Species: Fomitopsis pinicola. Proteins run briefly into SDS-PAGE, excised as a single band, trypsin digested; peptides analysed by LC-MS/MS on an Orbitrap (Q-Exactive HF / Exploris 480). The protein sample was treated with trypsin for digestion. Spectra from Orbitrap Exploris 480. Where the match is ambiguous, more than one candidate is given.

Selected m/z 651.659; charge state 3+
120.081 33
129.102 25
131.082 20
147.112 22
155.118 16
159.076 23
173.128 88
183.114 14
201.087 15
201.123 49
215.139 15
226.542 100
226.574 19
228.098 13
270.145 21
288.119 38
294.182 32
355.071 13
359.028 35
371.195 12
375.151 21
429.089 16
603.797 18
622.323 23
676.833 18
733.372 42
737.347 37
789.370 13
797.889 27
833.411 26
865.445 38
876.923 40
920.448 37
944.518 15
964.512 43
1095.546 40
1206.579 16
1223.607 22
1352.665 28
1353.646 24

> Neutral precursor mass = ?
That works out to 1951.955 Da: (m/z − 1.00728) × 3.

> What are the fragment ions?
a_2 = 173.13, b_2 = 201.12, y_8 = 964.51, y_12^2 = 733.37, y_15^2 = 876.92, y_9 = 1095.55, y_7 = 865.45, int(SAE) = 288.12, y_16^2 = 920.45, y_6 = 737.35, immonium F = 120.08, y_2 = 294.18, y_11 = 1352.67, y_13^2 = 797.89, y_14^2 = 833.41, y_1-18 = 129.10, int(SA) = 159.08, y_5 = 622.32, y_1 = 147.11, y_10 = 1223.61, b_3-18 = 270.15, int(SSAE) = 375.15, int(SA-28) = 131.08, y_11^2 = 676.83, y_10-17^2 = 603.80, y_10-17 = 1206.58, int(AE) = 201.09, b_2-18 = 183.11, y_13-17^2 = 789.37, int(IEQ) = 371.20

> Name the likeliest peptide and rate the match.
LSSAEIEQMVKDAEQFK (very strong, 99%)

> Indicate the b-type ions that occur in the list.
b2.

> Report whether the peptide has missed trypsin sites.
The missed-cleavage count is 1, with no cut after K11.

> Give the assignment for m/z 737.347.
m/z 737.347, ion y_6, the last 6 residues (DAEQFK), charge 1+.